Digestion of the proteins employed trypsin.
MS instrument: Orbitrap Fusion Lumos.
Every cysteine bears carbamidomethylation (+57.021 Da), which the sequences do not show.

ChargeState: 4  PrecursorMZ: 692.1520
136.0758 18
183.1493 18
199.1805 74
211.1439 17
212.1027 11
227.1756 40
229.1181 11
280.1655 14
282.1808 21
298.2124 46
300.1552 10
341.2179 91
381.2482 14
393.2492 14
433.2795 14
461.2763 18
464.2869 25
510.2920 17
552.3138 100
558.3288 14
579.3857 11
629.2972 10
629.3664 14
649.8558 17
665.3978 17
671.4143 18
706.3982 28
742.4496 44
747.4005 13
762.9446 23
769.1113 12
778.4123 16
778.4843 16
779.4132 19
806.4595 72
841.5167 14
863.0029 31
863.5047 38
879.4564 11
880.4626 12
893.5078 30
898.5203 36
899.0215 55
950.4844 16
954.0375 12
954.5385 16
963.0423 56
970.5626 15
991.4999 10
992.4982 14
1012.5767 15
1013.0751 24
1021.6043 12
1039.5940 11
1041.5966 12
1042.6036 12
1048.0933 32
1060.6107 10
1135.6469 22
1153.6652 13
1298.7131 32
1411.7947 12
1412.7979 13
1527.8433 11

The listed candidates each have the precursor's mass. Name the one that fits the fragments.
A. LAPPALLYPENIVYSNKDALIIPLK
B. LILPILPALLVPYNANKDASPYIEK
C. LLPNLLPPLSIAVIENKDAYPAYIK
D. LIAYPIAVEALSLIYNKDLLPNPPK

Choose D, LIAYPIAVEALSLIYNKDLLPNPPK. Matched b and y ions per candidate: 1 for A, 1 for B, 2 for C and 28 for D.

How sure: 0.99
Ion assignments: {"136.0758": "immonium Y", "183.1493": "int(PI-CO)", "199.1805": "a2", "211.1439": "int(PI)", "212.1027": "int(PN)", "227.1756": "b2", "229.1181": "int(VE)", "282.1808": "int(PIA)", "298.2124": "b3", "300.1552": "int(AVE)", "341.2179": "y3", "381.2482": "int(PIAV)", "433.2795": "a4", "461.2763": "b4", "510.2920": "int(PIAVE)", "552.3138": "y5", "558.3288": "b5", "649.8558": "y11++", "665.3978": "y6", "671.4143": "b6", "706.3982": "y12++", "742.4496": "b7", "762.9446": "y13++", "769.1113": "y21+++", "778.4843": "y7", "806.4595": "y14++", "841.5167": "b8", "863.0029": "y15++", "863.5047": "y15++ isotope", "893.5078": "y8", "898.5203": "y16++", "899.0215": "y16++ isotope", "954.0375": "y17-H2O++", "954.5385": "y17-H2O++ isotope", "963.0423": "y17++", "970.5626": "b9", "1012.5767": "y18++", "1013.0751": "y18++ isotope", "1021.6043": "y9", "1041.5966": "b10", "1042.6036": "b10 isotope", "1048.0933": "y19++", "1135.6469": "y10", "1298.7131": "y11", "1411.7947": "y12", "1412.7979": "y12 isotope"}